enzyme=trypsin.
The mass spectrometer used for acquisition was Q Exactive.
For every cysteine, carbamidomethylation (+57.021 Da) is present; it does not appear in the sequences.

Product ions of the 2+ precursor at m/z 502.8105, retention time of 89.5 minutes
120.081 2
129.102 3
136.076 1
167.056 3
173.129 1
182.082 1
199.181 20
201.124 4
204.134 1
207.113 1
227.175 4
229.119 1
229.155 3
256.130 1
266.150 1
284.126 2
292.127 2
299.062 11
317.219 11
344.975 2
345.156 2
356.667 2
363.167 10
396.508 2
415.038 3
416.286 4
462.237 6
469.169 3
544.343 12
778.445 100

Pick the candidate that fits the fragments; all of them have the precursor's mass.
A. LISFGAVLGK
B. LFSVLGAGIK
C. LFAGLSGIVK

The peptide is LISFGAVLGK (A).

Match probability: 99%
Peak labels: 778.445 y8, 199.181 a2, 544.343 y6, 317.219 y3, 363.167 int. SFGA, 201.124 int. IS, 227.175 b2, 416.286 y4, 129.102 y1-H2O, 120.081 imm(F), 292.127 int. SFG, 204.134 y2, 173.129 int. IS-CO